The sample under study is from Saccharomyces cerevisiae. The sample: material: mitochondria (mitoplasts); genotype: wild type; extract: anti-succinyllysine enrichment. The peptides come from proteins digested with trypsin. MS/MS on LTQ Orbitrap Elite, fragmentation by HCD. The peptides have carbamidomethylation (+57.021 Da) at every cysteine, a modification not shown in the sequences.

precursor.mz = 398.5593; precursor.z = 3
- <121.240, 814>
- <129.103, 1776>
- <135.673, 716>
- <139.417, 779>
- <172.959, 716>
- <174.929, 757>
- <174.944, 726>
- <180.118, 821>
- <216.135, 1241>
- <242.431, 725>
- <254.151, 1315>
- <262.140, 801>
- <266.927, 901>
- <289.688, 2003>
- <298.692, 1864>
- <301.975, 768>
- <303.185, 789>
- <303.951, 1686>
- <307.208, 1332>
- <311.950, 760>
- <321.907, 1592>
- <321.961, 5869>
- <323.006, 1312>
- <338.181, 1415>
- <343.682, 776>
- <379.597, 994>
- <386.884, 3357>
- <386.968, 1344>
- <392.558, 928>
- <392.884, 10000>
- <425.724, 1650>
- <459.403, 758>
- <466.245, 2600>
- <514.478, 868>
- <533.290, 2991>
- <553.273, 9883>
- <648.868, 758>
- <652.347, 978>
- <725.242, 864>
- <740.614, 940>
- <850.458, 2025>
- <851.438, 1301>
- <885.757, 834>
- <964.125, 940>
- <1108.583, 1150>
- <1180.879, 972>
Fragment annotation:
| m/z | ion |
|---|---|
| 338.181 | y2+ |
| 466.245 | y3+ |
| 553.273 | y4+ |
| 652.347 | y5+ |
| 850.458 | y7+ |
| 425.724 | y7++ |
| 533.290 | y9++ |
| 216.135 | b2+ |
| 392.558 | parent-H2O+++ |
| 392.884 | parent-NH3+++ |
Ranking:
1. KSKPTVSQYR	0.99
Modified residues: none | Molecular formula: C52H88N16O16 | Matched intensity: 43% | Precursor neutral mass: 1192.656 Da | Order taken from the database: P4-T5, Y9-R10